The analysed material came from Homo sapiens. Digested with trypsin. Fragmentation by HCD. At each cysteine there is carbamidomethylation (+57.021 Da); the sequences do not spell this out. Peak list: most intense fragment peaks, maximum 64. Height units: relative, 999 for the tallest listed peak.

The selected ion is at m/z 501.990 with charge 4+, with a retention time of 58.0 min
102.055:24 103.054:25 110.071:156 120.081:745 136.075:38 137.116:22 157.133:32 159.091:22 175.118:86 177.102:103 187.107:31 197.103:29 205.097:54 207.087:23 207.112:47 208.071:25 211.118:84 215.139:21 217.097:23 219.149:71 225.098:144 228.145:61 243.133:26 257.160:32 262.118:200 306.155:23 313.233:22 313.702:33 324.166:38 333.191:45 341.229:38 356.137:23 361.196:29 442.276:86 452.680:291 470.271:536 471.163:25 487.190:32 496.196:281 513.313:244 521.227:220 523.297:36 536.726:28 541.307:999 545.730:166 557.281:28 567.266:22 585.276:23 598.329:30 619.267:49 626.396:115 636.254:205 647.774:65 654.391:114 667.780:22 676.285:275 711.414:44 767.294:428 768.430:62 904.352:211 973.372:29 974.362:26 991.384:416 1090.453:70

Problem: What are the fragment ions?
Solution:
y1 +R: 175.118
y2 +W: 361.196
y3 +C: 521.227
y4 +D: 636.254
y5 +M: 767.294
y6 +H: 904.352
y6++: 452.680
y7 +S: 991.384
y7++: 496.196
y8 +V: 1090.453
y8++: 545.730
y9++ +F: 619.267
y10++ +G: 647.774
y11++ +G: 676.285
b2 +AR: 228.145
b3 +I: 341.229
b4 +E: 470.271
b5 +A: 541.307
b6 +L: 654.391
b7 +G: 711.414
b8 +G: 768.430
y7-H2O: 973.372
y7-NH3: 974.362
y7-H2O++: 487.190
y8-H2O++: 536.726
b2-NH3: 211.118
b5-H2O: 523.297
a3: 313.233
a4: 442.276
a5: 513.313
a6: 626.396
GF-CO internal: 177.102
VS internal: 187.107
SH-CO internal: 197.103
GF internal: 205.097
SH-H2O internal: 207.087
IE-CO internal: 215.139
SH internal: 225.098
IE internal: 243.133
GGF internal: 262.118
VSH-H2O internal: 306.155
VSH internal: 324.166
SHM internal: 356.137
SHMD internal: 471.163
imm E: 102.055
imm H: 110.071
imm F: 120.081
imm W: 159.091

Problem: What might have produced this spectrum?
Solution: ARIEALGGFVSHMDCWR (high)

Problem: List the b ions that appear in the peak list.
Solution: b2, b3, b4, b5, b6, b7 and b8.